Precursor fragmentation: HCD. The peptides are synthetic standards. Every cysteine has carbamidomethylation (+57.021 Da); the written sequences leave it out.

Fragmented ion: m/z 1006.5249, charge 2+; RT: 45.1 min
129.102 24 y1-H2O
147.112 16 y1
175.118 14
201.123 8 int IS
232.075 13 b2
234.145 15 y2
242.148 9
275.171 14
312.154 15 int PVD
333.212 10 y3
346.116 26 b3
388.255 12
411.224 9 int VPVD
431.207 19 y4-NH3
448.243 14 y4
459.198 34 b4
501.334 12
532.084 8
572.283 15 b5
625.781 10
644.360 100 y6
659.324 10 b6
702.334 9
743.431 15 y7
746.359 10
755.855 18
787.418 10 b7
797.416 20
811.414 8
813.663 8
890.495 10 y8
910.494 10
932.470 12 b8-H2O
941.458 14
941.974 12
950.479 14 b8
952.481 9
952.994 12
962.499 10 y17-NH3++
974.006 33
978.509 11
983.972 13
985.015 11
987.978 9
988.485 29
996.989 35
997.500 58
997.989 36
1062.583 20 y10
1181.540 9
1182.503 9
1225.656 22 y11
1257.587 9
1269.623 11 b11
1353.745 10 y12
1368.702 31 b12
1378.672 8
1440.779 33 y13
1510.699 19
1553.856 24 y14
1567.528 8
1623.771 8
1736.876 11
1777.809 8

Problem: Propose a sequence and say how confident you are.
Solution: ACNIISKYTAFVPVDVSK, very high, 99%

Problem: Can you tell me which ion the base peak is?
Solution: The ion observed at m/z 644.360 is y6. It represents the last 6 residues (PVDVSK), charge 1+.